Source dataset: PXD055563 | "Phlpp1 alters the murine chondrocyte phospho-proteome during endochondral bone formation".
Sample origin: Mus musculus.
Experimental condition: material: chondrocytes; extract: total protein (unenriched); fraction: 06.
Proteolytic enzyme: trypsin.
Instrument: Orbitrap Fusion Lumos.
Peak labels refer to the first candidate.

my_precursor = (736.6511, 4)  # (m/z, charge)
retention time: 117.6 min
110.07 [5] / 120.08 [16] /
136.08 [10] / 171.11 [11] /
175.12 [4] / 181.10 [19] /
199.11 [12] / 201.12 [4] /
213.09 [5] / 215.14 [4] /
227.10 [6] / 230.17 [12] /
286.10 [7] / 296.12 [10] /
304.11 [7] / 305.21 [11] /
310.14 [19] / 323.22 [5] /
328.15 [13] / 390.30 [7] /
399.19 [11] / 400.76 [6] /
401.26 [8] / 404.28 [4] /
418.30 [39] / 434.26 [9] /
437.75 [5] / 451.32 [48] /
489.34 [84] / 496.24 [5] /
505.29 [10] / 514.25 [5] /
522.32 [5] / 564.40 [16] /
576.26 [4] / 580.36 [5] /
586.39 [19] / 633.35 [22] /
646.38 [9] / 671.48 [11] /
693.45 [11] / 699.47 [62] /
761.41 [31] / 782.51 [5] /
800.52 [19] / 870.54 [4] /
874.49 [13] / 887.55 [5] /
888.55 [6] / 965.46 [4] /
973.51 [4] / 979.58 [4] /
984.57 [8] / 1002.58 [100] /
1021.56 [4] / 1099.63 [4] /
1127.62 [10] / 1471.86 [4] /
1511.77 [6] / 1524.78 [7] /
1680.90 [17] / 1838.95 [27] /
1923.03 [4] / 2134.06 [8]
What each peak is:
120.08: immonium F
305.21: intact tag
434.26: b1
451.32: y1
505.29: b2
564.40: y2
576.26: int(PE(+21.98)VLD)
633.35: b3
693.45: y3
761.41: b4
874.49: b5
1021.56: b6
1511.77: b10
1680.90: y12
1838.95: b13
1923.03: y14
2134.06: b16-H2O
Peptide matches:
1) (+304.21)-EAQQLFLEPEVLDPESVELK(+304.21) plus a sodium ion in place of a proton (+21.982 Da), site not determined, 90%
Source protein: Flap endonuclease 1 (Fen1, Q8C5X6) | Position in protein: 278-297 | Protein's organism: Mus musculus | Measured neutral mass: 2942.575 Da